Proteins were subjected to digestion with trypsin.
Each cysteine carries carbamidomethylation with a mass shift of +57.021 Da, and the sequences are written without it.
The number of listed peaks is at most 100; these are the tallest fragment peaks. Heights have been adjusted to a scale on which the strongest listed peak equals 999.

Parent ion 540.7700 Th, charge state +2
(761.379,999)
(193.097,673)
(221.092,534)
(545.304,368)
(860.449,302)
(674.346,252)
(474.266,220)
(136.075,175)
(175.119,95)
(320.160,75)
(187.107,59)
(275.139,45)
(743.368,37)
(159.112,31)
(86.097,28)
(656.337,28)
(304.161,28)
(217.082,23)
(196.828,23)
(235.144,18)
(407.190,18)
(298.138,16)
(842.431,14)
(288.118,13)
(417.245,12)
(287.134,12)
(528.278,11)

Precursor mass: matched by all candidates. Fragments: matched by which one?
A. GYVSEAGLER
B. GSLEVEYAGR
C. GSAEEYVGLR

Answer A: GYVSEAGLER. Matched b and y ions: 11 for A, 1 for B and 1 for C.

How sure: 0.99
Annotated peaks: 761.379 (y7) | 193.097 (a2) | 221.092 (b2) | 545.304 (y5) | 860.449 (y8) | 674.346 (y6) | 474.266 (y4) | 136.075 (Imm-Y) | 175.119 (y1) | 320.160 (b3) | 187.107 (VS internal) | 743.368 (y7-H2O) | 159.112 (VS-CO internal) | 86.097 (Imm-L/I) | 656.337 (y6-H2O) | 304.161 (y2) | 217.082 (SE internal) | 407.190 (b4) | 842.431 (y8-H2O) | 288.118 (SEA internal) | 417.245 (y3) | 287.134 (y2-NH3) | 528.278 (y5-NH3)